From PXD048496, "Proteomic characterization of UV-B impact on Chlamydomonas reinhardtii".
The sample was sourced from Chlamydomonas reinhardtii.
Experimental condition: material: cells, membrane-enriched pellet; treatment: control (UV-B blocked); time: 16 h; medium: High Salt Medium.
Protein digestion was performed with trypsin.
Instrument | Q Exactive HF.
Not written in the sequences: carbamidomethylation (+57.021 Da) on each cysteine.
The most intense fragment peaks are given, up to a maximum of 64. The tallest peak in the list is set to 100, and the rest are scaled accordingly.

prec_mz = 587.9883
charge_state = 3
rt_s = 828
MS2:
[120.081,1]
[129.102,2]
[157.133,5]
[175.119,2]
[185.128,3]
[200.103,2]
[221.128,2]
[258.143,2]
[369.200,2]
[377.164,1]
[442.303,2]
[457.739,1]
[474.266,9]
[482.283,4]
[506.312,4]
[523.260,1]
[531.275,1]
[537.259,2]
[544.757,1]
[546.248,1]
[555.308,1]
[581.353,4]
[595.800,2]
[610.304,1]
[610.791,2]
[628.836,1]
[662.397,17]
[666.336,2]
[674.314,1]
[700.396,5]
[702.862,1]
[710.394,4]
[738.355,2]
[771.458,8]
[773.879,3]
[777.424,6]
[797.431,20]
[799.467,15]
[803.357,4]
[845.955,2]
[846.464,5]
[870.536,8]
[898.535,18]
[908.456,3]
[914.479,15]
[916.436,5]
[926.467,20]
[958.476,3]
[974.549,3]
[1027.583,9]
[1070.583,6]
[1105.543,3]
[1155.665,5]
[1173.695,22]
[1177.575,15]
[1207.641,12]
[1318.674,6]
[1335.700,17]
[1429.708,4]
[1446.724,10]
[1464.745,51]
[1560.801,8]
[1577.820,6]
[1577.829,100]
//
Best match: AIIEQHRHDGVFIAR - 99%
PTMs: none
Calculated monoisotopic mass: 1760.9434 Da
Precursor error: -0.2 ppm
Share of listed intensity explained: 53%
Bond coverage: 11 of 14
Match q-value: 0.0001
Protein: rRNA 2'-O-methyltransferase fibrillarin (CHLRE_02g077300v5, A8IA86)
Observed mass: 1760.943 Da
Order not shown by the fragments: G10-V11, F12-A14
Matched peaks: y13 at 1577.829, y12 at 1464.745, y6 at 662.397, y11 at 1335.700, y8 at 914.479, y10 at 1207.641, y12-H2O at 1446.724, y13-NH3 at 1560.801, y7 at 777.424, y9 at 1070.583, y11-NH3 at 1318.674, a2 at 157.133, y4 at 506.312, b2 at 185.128, y1 at 175.119, y14^2 at 845.955, b5 at 555.308, imm F at 120.081, internal HRHD at 546.248